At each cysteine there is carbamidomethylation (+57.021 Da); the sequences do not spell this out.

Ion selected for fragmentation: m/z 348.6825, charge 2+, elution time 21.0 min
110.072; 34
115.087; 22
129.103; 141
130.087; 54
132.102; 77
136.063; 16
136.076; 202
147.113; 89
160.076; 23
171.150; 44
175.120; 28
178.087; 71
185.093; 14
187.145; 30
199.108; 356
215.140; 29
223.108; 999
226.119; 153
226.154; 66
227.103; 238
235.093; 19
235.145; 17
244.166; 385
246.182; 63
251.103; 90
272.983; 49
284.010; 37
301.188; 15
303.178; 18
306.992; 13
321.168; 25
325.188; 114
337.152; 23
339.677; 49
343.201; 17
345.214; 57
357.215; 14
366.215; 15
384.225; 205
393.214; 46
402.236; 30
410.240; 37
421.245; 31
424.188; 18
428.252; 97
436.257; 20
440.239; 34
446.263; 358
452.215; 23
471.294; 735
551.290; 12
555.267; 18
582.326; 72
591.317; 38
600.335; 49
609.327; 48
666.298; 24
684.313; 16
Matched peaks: a2 223.108, y2 244.166, y4 446.263, int(TP) 199.108, Imm-Y 136.076, y1-H2O 129.103, y4-H2O 428.252, b2 251.103, y1 147.113, y2-H2O 226.154, y3 345.214, y1-NH3 130.087, p-H2O^2+ 339.677, y5 609.327, y5-H2O 591.317
Interpretation: SYTTPK (very high)
Mods: none
Elemental formula: C31H49N7O11
Calculated mass: 695.3490 Da
Precursor error: +2.1 ppm
Bond coverage: 5 of 5
From protein: Ubiquitin-ribosomal protein eS31 fusion protein (RPS27A, P62979)
Position in protein: 84-89
Observed mass: 695.350 Da
Stretches of unproven order: none

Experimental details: Sampled organism(s): Homo sapiens. Proteins were subjected to digestion with trypsin. Fragmentation technique: HCD.